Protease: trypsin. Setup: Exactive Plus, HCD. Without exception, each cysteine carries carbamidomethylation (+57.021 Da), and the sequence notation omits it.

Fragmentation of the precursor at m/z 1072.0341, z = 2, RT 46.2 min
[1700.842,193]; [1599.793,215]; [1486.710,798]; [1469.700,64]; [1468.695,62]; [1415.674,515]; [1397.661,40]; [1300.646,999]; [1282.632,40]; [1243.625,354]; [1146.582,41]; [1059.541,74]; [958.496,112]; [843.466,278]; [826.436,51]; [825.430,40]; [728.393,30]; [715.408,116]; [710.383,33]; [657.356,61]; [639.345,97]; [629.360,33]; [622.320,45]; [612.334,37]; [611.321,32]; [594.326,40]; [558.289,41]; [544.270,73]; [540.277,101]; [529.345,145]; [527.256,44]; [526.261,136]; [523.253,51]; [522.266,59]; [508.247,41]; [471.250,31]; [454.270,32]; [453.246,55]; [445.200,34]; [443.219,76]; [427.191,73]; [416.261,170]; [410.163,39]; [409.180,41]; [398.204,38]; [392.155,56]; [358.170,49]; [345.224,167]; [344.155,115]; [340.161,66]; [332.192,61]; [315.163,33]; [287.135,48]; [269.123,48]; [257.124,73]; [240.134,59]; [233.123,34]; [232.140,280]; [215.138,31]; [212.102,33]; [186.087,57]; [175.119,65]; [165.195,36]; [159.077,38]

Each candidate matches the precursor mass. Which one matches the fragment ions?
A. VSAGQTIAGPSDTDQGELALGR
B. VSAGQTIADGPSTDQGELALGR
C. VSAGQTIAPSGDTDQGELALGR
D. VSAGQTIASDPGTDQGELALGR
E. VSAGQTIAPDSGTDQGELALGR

Choice B, VSAGQTIADGPSTDQGELALGR.

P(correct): 99%
Annotated peaks:
159.077,int SA
175.119,y1
186.087,int GQ
215.138,int TI
232.140,y2
240.134,b3-H2O
257.124,int AGQ
269.123,int GQT-H2O
287.135,int GQT
315.163,b4
344.155,int SAGQ
345.224,y3
358.170,int AGQT
416.261,y4
526.261,b6-H2O
529.345,y5
544.270,b6
622.320,y12++
629.360,a7
639.345,b7-H2O
657.356,b7
710.383,b8-H2O
715.408,y7
728.393,b8
826.436,y8-NH3
843.466,y8
958.496,y9
1059.541,y10
1146.582,y11
1243.625,y12
1282.632,y13-H2O
1300.646,y13
1397.661,y14-H2O
1415.674,y14
1468.695,y15-H2O
1469.700,y15-H2O 13C
1486.710,y15
1599.793,y16
1700.842,y17